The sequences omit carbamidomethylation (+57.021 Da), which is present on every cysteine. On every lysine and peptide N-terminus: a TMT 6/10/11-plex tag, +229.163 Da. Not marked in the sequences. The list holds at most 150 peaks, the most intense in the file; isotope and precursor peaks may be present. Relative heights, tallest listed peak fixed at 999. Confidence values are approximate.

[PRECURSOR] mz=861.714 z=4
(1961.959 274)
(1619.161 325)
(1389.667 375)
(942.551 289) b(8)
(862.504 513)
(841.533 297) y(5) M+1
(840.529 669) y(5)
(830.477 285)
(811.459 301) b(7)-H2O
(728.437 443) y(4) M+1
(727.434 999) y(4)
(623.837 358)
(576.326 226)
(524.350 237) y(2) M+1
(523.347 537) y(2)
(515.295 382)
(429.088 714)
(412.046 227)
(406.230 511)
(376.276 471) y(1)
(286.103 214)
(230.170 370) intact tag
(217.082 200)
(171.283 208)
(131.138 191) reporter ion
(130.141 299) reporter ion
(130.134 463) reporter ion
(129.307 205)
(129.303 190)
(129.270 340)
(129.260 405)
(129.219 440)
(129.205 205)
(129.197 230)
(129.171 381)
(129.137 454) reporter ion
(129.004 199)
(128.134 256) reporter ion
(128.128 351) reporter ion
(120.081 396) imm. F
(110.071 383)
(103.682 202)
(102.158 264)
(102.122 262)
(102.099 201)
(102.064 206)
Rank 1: TGPAATTLSDTAAAESLVDSSEVTVIGFFK
Probability correct: 60%
Other possibilities: -

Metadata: Sample origin: Rattus norvegicus. Sample details: strain: INS-1E; material: cell lysate; medium: Krebs-Ringer bicarbonate HEPES buffer; extract: TiO2 phosphopeptide-enriched; multiplexed conditions: high glucose 16.7 mM and low glucose 2.5 mM at 5, 30 and 60 min. For digestion, trypsin was used. Instrument for these spectra: LTQ Orbitrap Elite.